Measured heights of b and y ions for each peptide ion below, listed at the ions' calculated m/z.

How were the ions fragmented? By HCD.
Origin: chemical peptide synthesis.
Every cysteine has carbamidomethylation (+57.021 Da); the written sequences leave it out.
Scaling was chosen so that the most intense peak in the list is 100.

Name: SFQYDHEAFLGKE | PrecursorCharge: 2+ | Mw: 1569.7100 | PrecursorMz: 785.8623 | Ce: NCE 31
# MZ	INTENSITY	Annotation
333.177	100	y3
1125.464	72	b9
978.395	54	b8
276.155	49	y2
1238.548	48	b10
1208.558	43	y10
446.261	41	y4
907.358	37	b7
1295.569	33	b11
363.166	32	b3
235.108	31	b2
930.468	27	y8
1045.495	26	y9
668.812	24	y11++
593.329	20	y5
664.366	20	y6
778.315	19	b6
742.346	13	y12++
793.409	13	y7
1336.617	12	y11
148.060	11	y1
604.783	8	y10++
526.230	6	b4
641.257	5	b5
712.336	5	b12++
465.738	3	y8++
489.701	3	b8++
523.251	2	y9++
563.235	2	b9++
$$$$

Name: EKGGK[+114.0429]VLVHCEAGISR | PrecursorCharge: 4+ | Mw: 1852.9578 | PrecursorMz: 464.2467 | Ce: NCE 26
# MZ	INTENSITY	Annotation
571.293	100	y10++
432.257	58	y4
514.751	51	y9++
620.827	51	y11++
465.217	46	y8++
262.151	26	y2
792.367	21	y7
503.294	20	y5
575.646	12	y15+++
375.235	9	y3
532.947	9	y14+++
632.336	9	y6
740.372	9	b13++
494.933	6	y12+++
676.343	6	b11++
929.426	6	y8
396.687	5	y7++
513.940	5	y13+++
614.326	5	b5
711.862	5	b12++
381.198	4	y10+++
611.822	4	b10++
741.896	4	y12++
216.632	3	y4++
451.231	3	b11+++
175.119	2	y1
188.121	2	y3++
252.150	2	y5++
307.666	2	b5++
414.220	2	y11+++
$$$$

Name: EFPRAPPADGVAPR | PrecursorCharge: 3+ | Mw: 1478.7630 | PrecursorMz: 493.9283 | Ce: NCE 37
# MZ	INTENSITY	Annotation
499.299	100	y5
602.333	76	y12++
343.209	57	y3
614.326	54	y6
175.119	28	y1
272.172	23	y2
782.416	21	y8
685.363	20	y7
601.309	19	b5
442.277	14	y4
530.272	10	b4
440.238	9	y9++
879.468	9	y9
950.505	8	y10
349.685	6	b6++
981.479	4	b9
1038.500	4	b10
277.118	3	b2
391.711	3	y8++
553.807	3	y11++
301.158	2	b5++
675.867	2	y13++
866.452	2	b8
398.211	1	b7++
698.362	1	b6
$$$$

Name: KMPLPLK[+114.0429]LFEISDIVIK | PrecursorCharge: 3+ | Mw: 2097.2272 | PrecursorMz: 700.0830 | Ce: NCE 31
# MZ	INTENSITY	Annotation
814.985	100	y13++
916.535	61	y8
920.053	59	y15++
1063.603	59	y9
787.492	53	y7
674.408	44	y6
470.280	36	b4
260.143	30	b2
1176.688	27	y10
260.197	18	y2
147.113	16	y1
680.416	16	b6
922.554	15	b7
359.265	12	y3
472.349	12	y4
709.916	12	y11++
985.573	11	y16++
461.781	9	b7++
1035.638	9	b8
587.376	8	y5
871.527	8	y14++
656.378	7	b10++
518.323	6	b8++
813.950	5	b13++
1418.825	5	y11
532.305	3	y9++
591.857	3	b9++
712.920	3	b11++
870.492	3	b14++
1628.962	3	y13
766.458	2	y12++
976.568	2	b16++
1311.749	2	b10
357.195	1	b3
588.847	1	y10++
1182.707	1	b9
$$$$

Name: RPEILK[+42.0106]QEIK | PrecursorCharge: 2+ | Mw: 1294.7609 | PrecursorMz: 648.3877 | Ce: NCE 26
# MZ	INTENSITY	Annotation
1036.579	100	b8
518.793	44	b8++
1149.663	44	b9
260.197	42	y2
147.113	33	y1
779.477	27	b6
517.298	19	y4
907.536	18	b7
454.272	16	b7++
1139.667	14	y9
609.372	12	b5
575.335	10	b9++
390.242	9	b6++
254.161	8	b2
383.204	7	b3
389.239	7	y3
496.288	7	b4
687.404	3	y5
913.572	3	y7
1042.614	3	y8
$$$$

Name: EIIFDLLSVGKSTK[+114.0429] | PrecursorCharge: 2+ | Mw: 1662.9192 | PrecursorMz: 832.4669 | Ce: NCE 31
# MZ	INTENSITY	Annotation
820.452	100	y7
634.352	75	y5
933.536	66	y8
243.134	51	b2
1308.716	45	y11
356.218	39	b3
618.313	39	b5
1161.647	37	y10
733.420	36	y6
261.156	34	y1
731.397	28	b6
1046.620	28	y9
449.235	17	y3
577.330	17	y4
362.203	12	y2
1421.800	11	y12
844.482	8	b7
503.286	6	b4
711.404	6	y12++
$$$$

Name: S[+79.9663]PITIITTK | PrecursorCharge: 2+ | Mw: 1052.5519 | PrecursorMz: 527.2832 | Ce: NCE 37
# MZ	INTENSITY	Annotation
676.424	100	y6
349.208	47	y3
147.113	31	y1
462.292	28	y4
248.160	27	y2
789.508	20	y7
575.376	18	y5
378.142	6	b3
443.784	6	y8++
886.561	3	y8
$$$$

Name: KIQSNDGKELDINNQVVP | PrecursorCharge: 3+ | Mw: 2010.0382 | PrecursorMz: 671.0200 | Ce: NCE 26
# MZ	INTENSITY	Annotation
671.354	100	b12++
116.071	44	y1
898.961	37	b16++
849.426	36	b15++
948.495	22	b17++
215.139	14	y2
728.376	12	b13++
614.812	10	b11++
785.397	8	b14++
557.299	4	b10++
686.347	4	b6
242.186	2	b2
370.245	2	b3
571.320	1	b5
720.870	1	y13++
743.368	1	b7
$$$$